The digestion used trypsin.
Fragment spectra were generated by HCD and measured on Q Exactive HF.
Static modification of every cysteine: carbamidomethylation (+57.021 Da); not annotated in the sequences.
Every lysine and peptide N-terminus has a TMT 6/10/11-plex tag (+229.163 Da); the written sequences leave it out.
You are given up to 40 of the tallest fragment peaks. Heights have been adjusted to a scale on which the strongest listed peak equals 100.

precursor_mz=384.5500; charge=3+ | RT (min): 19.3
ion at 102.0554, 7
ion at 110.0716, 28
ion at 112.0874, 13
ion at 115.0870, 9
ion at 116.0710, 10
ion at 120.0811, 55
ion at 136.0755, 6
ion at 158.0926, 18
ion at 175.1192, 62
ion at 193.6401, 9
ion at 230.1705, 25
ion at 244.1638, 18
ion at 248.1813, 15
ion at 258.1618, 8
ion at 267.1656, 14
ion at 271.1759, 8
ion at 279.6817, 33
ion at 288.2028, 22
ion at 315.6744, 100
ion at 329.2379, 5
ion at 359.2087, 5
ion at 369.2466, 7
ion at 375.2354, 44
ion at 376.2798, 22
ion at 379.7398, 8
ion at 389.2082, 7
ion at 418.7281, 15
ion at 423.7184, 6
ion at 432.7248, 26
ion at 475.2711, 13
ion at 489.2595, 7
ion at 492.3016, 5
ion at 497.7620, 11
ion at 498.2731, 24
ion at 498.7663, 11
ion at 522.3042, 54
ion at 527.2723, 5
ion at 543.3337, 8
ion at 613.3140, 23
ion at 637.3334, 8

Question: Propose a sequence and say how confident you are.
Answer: REDFSLR - confident

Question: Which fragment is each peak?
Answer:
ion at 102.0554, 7 immonium E
ion at 110.0716, 28 none
ion at 112.0874, 13 immonium R-NH3
ion at 115.0870, 9 none
ion at 116.0710, 10 none
ion at 120.0811, 55 immonium F
ion at 136.0755, 6 none
ion at 158.0926, 18 y1-NH3
ion at 175.1192, 62 y1
ion at 193.6401, 9 b1²⁺
ion at 230.1705, 25 whole tag
ion at 244.1638, 18 none
ion at 248.1813, 15 none
ion at 258.1618, 8 b2²⁺
ion at 267.1656, 14 none
ion at 271.1759, 8 y2-NH3
ion at 279.6817, 33 none
ion at 288.2028, 22 y2
ion at 315.6744, 100 b3²⁺
ion at 329.2379, 5 none
ion at 359.2087, 5 none
ion at 369.2466, 7 none
ion at 375.2354, 44 y3
ion at 376.2798, 22 none
ion at 379.7398, 8 none
ion at 389.2082, 7 b4²⁺
ion at 418.7281, 15 none
ion at 423.7184, 6 b5-H2O²⁺
ion at 432.7248, 26 b5²⁺
ion at 475.2711, 13 none
ion at 489.2595, 7 none
ion at 492.3016, 5 none
ion at 497.7620, 11 none
ion at 498.2731, 24 none
ion at 498.7663, 11 none
ion at 522.3042, 54 y4
ion at 527.2723, 5 none
ion at 543.3337, 8 none
ion at 613.3140, 23 b3-NH3
ion at 637.3334, 8 y5

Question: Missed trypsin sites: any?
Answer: 1, namely after R1.

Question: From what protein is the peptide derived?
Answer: Dedicator of cytokinesis 5 (Dock5, A0A8I5ZK89), residues 1391 to 1397.

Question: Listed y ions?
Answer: y1, y2, y3, y4 and y5.

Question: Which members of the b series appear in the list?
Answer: b1, b2, b3, b4 and b5.